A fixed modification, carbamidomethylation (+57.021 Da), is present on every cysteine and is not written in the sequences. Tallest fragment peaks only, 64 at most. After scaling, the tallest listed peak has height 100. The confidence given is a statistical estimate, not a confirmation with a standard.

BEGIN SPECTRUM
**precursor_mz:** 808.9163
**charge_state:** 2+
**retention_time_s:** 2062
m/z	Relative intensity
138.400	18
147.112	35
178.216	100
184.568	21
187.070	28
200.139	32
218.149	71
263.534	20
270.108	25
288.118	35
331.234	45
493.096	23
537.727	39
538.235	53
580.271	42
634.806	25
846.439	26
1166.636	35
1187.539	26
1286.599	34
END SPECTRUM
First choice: GETYKDHENIVIAK (confidence 99%)
PTMs: none
Molecular formula: C71H113N19O24
Monoisotopic mass: 1615.8206 Da
Precursor mass error: -1.6 ppm
Matched intensity: 59%
Bond coverage: 8 of 13
Neutral mass: 1615.818 Da
Peptide ends: one end was not made by the enzyme
Stretches of unproven order: G1-E2, K5-N9
Matched peaks:
- 218.149: y_2+
- 331.234: y_3+
- 537.727: b_9++
- 147.112: y_1+
- 288.118: b_3+
- 1166.636: y_10+
- 1286.599: b_11+
- 200.139: y_2-H2O+
- 187.070: b_2+
- 1187.539: b_10+
- 634.806: b_11-H2O++
- 270.108: b_3-H2O+

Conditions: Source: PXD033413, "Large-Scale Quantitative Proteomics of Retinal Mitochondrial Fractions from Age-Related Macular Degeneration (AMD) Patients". Sample from Homo sapiens. The sample: material: retinal pigment epithelium, organelle-enriched fraction; clinical group: early AMD (Minnesota Grading System stage 2). Cleavage enzyme: trypsin. Analysis was carried out on Orbitrap Fusion Lumos.